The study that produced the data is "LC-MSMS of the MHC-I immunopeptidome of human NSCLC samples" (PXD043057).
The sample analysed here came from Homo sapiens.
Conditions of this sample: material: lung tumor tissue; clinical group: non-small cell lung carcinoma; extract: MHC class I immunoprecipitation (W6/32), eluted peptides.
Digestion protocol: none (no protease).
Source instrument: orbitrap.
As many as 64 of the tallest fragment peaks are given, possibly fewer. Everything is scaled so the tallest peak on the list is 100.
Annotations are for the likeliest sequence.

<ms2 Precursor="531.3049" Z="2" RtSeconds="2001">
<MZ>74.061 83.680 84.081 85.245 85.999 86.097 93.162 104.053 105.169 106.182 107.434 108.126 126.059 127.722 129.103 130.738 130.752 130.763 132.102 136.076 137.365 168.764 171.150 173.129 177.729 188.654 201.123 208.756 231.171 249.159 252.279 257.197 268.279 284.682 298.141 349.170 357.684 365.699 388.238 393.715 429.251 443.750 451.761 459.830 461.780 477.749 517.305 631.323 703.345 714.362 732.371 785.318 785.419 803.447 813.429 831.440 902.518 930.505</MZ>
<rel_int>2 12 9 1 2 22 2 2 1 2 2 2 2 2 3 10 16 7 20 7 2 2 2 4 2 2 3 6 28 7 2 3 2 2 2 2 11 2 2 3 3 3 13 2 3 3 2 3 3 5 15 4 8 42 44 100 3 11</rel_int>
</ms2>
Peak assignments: 132.10 = y1 +L | 231.17 = y2 +V | 257.20 = b2 +KK | 388.24 = b3 +M | 631.32 = b5 +QD | 732.37 = b6 +T | 831.44 = b7 +V | 930.51 = b8 +V | 714.36 = b6-H2O | 357.68 = b6-H2O++ | 813.43 = b7-H2O | 803.45 = a7 | 902.52 = a8 | 173.13 = internal-TV-CO | 201.12 = internal-TV | 74.06 = T immonium | 84.08 = K-NH3 immonium | 86.10 = L/I immonium | 104.05 = M immonium
Leading candidate: KKMQDTVVL
Probability correct: 0.99
Also possible: none found
PTMs: none; Elemental formula: C46H84N12O14S; Matched intensity: 69%; Backbone bonds with an ion: 6 of 8; Observed mass: 1060.595 Da; Residues the ladder does not order: Q4-D5